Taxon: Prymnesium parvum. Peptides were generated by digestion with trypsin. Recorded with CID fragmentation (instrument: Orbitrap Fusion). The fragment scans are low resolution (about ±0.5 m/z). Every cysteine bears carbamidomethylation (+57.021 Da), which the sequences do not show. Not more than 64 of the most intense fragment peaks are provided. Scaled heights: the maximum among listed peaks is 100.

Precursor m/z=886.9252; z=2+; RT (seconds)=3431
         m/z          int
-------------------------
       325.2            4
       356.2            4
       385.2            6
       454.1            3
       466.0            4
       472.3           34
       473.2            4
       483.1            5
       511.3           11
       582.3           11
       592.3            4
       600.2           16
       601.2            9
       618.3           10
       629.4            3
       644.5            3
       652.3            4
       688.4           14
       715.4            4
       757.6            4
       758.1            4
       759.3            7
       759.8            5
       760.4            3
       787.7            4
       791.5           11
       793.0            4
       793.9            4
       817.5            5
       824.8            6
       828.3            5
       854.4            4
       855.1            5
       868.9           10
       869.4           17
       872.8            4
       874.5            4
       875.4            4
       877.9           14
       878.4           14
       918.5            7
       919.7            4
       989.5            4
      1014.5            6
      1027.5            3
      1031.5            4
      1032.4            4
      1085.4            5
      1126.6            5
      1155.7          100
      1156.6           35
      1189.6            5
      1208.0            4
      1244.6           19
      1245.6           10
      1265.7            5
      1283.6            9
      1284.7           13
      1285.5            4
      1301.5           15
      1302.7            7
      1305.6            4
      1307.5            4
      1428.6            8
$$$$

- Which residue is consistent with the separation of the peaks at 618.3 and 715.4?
  Gap of 97.1 observed, consistent with residue mass 97.1 for proline (P).

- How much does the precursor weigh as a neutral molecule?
  It comes to 1771.836 Da, via (m/z − 1.00728) × 2.

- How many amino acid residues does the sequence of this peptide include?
  18 residues long.

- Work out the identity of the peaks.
  472.3 = y4; 473.2 = y4 iso1; 600.2 = b7-H2O; 618.3 = b7; 688.4 = y6; 715.4 = b8; 759.3 = y7; 854.4 = y8-H2O; 877.9 = p-H2O(2+); 1014.5 = b11; 1085.4 = b12; 1155.7 = y11; 1156.6 = y11 iso1; 1283.6 = b14-H2O; 1284.7 = y12; 1285.5 = y12 iso1; 1301.5 = b14; 1302.7 = b14 iso1; 1428.6 = y14

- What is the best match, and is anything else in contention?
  {"VSASGSEPADLASEPEVK": "very strong, 99%"}

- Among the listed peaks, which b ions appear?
  b7, b8, b11, b12 and b14.

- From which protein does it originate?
  Ankyrin repeat protein (AB1Y20_008051, A0AB34IVI6), residues 337 to 354.

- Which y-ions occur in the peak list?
  y4, y6, y7, y11, y12 and y14.

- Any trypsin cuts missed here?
  Zero missed sites.